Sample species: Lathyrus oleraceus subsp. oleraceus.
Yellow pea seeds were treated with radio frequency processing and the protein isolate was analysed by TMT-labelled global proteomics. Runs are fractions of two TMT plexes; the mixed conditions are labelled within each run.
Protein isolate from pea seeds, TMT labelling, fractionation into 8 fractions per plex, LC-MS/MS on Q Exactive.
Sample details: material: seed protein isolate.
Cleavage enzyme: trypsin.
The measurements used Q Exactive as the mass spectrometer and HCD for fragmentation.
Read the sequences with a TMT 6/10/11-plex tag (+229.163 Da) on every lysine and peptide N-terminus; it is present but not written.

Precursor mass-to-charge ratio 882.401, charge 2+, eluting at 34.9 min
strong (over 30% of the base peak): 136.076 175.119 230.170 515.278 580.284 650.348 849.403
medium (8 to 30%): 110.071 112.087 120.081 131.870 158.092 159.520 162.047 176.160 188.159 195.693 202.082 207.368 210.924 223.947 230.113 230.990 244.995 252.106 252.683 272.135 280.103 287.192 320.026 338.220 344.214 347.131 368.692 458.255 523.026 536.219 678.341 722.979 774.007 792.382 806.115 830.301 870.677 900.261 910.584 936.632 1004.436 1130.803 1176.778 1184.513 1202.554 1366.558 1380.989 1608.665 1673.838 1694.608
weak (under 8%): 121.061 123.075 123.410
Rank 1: GGGGGYGGGYGDGFSNR
Confidence: confident
Elemental formula: C72[13C]4H107N22[15N]O26
Backbone bonds with an ion: 9 of 16
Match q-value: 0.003
Source protein: Glycine-rich RNA-binding protein (KIW84_052975, P93486)
Protein positions: 121-137
Taxon: Pisum sativum
Precursor neutral mass: 1762.787 Da
Stretches of unproven order: Y10-D12, G13-N16
Marked peaks: 112.087: immonium R-NH3, 120.081: immonium F, 136.076: immonium Y, 158.092: y1-NH3, 175.119: y1, 230.170: whole tag, 272.135: y2-NH3, 287.192: b1, 344.214: b2, 458.255: b4, 515.278: b5, 580.284: y5, 650.348: a6, 678.341: b6, 792.382: b8, 849.403: b9, 1184.513: b12